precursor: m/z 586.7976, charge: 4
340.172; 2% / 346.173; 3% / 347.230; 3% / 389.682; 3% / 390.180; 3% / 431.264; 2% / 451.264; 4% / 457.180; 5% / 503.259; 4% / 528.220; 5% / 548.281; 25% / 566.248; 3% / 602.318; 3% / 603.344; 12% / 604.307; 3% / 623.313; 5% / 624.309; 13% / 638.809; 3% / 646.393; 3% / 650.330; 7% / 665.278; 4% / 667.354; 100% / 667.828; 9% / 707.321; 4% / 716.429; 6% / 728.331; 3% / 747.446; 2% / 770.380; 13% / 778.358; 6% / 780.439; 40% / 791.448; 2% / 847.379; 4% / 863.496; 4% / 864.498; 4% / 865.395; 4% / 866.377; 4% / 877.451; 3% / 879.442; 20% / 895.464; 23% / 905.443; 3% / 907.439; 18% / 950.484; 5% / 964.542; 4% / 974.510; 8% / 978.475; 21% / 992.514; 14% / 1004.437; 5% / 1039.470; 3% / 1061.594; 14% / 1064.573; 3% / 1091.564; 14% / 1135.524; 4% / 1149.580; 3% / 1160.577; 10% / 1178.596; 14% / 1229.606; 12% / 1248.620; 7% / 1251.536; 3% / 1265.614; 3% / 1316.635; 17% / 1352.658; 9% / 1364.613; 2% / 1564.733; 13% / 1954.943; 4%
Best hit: SLLHGDFHALSSSPDLFS(-h2o)YIR (prob. 85%); alternatively something unlisted (prob. 15%)
Theoretical neutral mass: 2343.1648 Da | Cleavages seen: 12 of 20 | Species: Mus musculus
Assigned peaks: 346.173 [int S(-h2o)YI], 451.264 [b4], 457.180 [int HGDF], 503.259 [y4-NH3], 623.313 [b6], 624.309 [b12-H2O++], 650.330 [y5-NH3], 667.354 [y5], 667.828 [b13-H2O++], 770.380 [b7], 780.439 [y6], 877.451 [y7-H2O], 879.442 [a8], 895.464 [y7], 907.439 [b8], 950.484 [a9], 974.510 [y8-H2O], 978.475 [b9], 992.514 [y8], 1091.564 [b10], 1160.577 [b11-H2O], 1178.596 [b11], 1265.614 [b12], 1352.658 [b13], 1564.733 [b15]

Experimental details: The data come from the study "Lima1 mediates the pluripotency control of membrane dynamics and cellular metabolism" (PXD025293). The sample is from Mus musculus. Sample details: treatment: proximity-dependent biotinylation of Lima1 interactors; extract: anti-biotin antibody enrichment of biotinylated peptides. Proteolysis was carried out with trypsin. Acquired on timsTOF Pro. These are deconvoluted peaks, so an ion of higher charge, the precursor included, can appear at its 1+ m/z.